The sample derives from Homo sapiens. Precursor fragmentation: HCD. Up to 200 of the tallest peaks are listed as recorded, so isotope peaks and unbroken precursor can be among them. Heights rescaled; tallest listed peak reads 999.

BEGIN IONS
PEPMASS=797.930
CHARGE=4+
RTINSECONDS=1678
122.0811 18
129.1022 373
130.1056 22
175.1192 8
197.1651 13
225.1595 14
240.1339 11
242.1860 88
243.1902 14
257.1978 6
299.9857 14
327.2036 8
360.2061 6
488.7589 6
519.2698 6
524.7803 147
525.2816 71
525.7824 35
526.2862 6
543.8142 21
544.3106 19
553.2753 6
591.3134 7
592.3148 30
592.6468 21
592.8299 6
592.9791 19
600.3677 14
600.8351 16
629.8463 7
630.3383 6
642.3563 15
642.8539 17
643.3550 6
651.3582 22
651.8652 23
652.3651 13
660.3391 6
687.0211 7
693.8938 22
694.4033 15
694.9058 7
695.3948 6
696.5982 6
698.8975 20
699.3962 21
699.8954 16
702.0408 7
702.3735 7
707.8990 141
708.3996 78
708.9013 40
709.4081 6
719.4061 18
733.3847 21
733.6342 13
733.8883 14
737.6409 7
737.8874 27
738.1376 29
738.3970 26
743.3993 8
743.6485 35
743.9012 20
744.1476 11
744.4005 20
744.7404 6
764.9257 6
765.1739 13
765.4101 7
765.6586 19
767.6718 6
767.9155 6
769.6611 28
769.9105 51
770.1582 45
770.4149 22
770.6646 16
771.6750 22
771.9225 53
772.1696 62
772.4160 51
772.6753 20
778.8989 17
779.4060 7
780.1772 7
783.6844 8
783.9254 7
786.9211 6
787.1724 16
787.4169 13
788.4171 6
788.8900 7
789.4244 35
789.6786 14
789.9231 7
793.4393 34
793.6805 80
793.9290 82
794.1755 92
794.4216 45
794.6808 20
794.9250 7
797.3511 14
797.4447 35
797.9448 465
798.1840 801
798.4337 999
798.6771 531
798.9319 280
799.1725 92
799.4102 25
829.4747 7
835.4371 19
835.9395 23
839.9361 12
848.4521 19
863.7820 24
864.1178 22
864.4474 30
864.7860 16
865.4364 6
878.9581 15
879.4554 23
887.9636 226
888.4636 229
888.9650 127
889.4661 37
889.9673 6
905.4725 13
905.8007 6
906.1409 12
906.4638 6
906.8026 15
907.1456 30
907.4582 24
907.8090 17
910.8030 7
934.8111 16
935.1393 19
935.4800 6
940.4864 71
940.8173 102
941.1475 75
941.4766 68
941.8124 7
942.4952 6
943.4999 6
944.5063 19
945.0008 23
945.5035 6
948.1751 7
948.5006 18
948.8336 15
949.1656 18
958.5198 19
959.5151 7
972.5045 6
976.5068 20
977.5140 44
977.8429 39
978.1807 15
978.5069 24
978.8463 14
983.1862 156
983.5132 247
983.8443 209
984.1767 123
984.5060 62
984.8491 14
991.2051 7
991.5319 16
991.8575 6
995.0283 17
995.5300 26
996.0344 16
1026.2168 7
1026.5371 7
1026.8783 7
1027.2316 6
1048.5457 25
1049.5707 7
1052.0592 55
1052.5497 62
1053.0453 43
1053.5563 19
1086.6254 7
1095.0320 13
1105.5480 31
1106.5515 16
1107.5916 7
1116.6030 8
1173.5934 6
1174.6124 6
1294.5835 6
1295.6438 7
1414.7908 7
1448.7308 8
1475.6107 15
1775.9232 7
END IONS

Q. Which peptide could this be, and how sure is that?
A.
1. LKKTETQEKNTLPTKETIEQEKRSEIS - near certain, 99%

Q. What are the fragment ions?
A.
* 225.1595 = b2-NH3
* 242.1860 = b2
* 243.1902 = b2 M+1
* 257.1978 = internal KK
* 327.2036 = internal PTK
* 360.2061 = y6(2+)
* 488.7589 = y8(2+)
* 543.8142 = b9(2+)
* 544.3106 = b9(2+) M+1
* 553.2753 = y9(2+)
* 591.3134 = y5
* 592.3148 = y15(3+)
* 592.6468 = y15(3+) M+1
* 592.9791 = y15(3+) M+2
* 600.3677 = b5
* 600.8351 = b10(2+)
* 642.3563 = b11-H2O(2+)
* 642.8539 = b11-NH3(2+)
* 643.3550 = b11-NH3(2+) M+1
* 651.3582 = b11(2+)
* 651.8652 = b11(2+) M+1
* 652.3651 = b11(2+) M+2
* 660.3391 = y11(2+)
* 695.3948 = b18(3+)
* 698.8975 = b12-H2O(2+)
* 699.3962 = b12-NH3(2+)
* 699.8954 = b12-NH3(2+) M+1
* 707.8990 = b12(2+)
* 708.3996 = b12(2+) M+1
* 708.9013 = b12(2+) M+2
* 709.4081 = b12(2+) M+3
* 719.4061 = y6
* 737.6409 = y25(4+)
* 744.4005 = y19(3+)
* 744.7404 = y19(3+) M+1
* 769.6611 = y26(4+)
* 769.9105 = y26(4+) M+1
* 770.1582 = y26(4+) M+2
* 770.4149 = y26(4+) M+3
* 787.4169 = y20(3+)
* 793.4393 = precursor-H2O(4+)
* 793.6805 = precursor-NH3(4+)
* 793.9290 = precursor-NH3(4+) M+1
* 794.1755 = precursor-NH3(4+) M+2
* 794.4216 = precursor-NH3(4+) M+3
* 829.4747 = b7
* 848.4521 = y7
* 863.7820 = y22(3+)
* 864.1178 = y22(3+) M+1
* 864.4474 = y22(3+) M+2
* 864.7860 = y22(3+) M+3
* 878.9581 = y15-H2O(2+)
* 879.4554 = y15-NH3(2+)
* 887.9636 = y15(2+)
* 888.4636 = y15(2+) M+1
* 888.9650 = y15(2+) M+2
* 889.4661 = y15(2+) M+3
* 906.8026 = y23(3+)
* 940.4864 = y24(3+)
* 940.8173 = y24(3+) M+1
* 941.1475 = y24(3+) M+2
* 941.4766 = y24(3+) M+3
* 944.5063 = y16(2+)
* 945.0008 = y16(2+) M+1
* 945.5035 = y16(2+) M+2
* 958.5198 = b8
* 959.5151 = b8 M+1
* 976.5068 = y8
* 977.5140 = b17-NH3(2+)
* 983.1862 = y25(3+)
* 983.5132 = y25(3+) M+1
* 983.8443 = y25(3+) M+2
* 984.1767 = y25(3+) M+3
* 995.0283 = y17(2+)
* 995.5300 = y17(2+) M+1
* 996.0344 = y17(2+) M+2
* 1052.0592 = y18(2+)
* 1086.6254 = b9
* 1105.5480 = y9
* 1106.5515 = y9 M+1
* 1107.5916 = y19-NH3(2+)
* 1414.7908 = b12
* 1448.7308 = y12